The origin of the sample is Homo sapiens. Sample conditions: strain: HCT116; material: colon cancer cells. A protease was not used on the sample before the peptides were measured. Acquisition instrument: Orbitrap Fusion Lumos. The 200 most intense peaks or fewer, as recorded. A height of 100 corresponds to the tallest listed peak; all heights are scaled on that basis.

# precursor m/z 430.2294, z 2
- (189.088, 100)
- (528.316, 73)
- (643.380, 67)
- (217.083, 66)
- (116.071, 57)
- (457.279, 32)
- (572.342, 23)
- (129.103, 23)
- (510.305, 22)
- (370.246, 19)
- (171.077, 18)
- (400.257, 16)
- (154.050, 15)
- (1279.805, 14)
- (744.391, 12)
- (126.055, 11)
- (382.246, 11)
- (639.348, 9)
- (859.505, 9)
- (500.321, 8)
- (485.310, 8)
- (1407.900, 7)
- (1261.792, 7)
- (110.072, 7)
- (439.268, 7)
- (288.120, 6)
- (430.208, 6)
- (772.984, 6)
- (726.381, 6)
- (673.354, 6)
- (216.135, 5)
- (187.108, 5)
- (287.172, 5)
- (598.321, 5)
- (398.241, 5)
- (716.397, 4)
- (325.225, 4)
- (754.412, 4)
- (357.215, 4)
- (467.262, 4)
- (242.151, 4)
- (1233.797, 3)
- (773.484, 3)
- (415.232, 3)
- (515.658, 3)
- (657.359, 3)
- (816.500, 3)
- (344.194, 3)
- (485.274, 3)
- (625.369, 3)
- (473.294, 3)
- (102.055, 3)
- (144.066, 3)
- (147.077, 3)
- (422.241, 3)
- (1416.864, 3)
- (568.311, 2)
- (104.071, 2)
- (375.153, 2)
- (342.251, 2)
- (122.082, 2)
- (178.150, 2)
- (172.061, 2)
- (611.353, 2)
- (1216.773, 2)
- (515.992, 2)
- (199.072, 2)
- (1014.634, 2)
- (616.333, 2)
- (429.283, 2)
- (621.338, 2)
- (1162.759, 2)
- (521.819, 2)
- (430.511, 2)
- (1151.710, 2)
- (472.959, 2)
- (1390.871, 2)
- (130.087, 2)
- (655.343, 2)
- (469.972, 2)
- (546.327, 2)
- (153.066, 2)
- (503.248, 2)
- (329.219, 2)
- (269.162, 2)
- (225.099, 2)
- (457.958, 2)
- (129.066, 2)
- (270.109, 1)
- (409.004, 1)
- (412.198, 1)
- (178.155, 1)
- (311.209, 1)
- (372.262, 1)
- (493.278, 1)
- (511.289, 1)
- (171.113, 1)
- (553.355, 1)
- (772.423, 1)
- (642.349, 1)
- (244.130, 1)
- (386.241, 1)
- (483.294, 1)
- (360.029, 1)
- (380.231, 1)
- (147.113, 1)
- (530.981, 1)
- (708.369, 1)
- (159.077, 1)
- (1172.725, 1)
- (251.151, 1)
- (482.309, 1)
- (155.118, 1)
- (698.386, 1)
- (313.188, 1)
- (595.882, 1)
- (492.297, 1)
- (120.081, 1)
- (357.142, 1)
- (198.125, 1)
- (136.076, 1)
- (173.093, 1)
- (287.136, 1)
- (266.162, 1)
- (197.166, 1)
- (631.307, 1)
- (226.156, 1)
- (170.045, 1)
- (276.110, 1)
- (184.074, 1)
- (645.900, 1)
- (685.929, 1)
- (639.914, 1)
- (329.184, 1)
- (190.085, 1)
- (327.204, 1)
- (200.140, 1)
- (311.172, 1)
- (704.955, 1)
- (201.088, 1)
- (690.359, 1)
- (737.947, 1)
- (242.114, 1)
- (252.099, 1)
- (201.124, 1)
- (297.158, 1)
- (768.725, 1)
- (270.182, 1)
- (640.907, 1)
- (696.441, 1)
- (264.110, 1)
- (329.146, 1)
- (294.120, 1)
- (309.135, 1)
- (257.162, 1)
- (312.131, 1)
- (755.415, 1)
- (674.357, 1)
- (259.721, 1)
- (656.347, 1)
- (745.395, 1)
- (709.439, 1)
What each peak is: y1 (116.07) | y2 (187.11) | y3 (244.13) | y4 (357.22) | y5 (485.31) | y6 (572.34) | y7 (643.38) | y8 (772.42) | b2 (217.08) | b3 (288.12) | b4 (375.15) | b5 (503.25) | b6 (616.33) | b7 (673.35) | b8 (744.39) | y7-H2O (625.37) | y7-H2O²⁺ (313.19) | y8-H2O (754.41) | b2-H2O (199.07) | b3-H2O (270.11) | b4-H2O (357.14) | b6-H2O (598.32) | b7-H2O (655.34) | b8-H2O (726.38) | a2 (189.09) | a8 (716.40) | int. GA (129.07) | int. AS (159.08) | int. LG (171.11) | int. EA-CO (173.09) | int. SK-H2O (198.13) | int. EA (201.09) | int. SK (216.14) | int. LGA (242.15) | int. ASK-H2O (269.16) | int. ASK (287.17) | int. SKL-H2O (311.21) | int. SKL (329.22) | int. KLGA (370.25) | int. SKLG (386.24) | int. ASKL (400.26) | imm. E (102.06) | b7-H2O iso1 (656.35) | b7 iso1 (674.36) | b8 iso1 (745.40) | y8-H2O iso1 (755.42)
Candidate peptides: {"SEASKLGAP": 0.99}
Modifications: none | Elemental formula: C36H62N10O14 | Precursor error: -0.5 ppm | Cleavages seen: 8 of 8 | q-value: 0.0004 | Protein's organism: Homo sapiens | Neutral mass: 858.444 Da | Order not shown by the fragments: none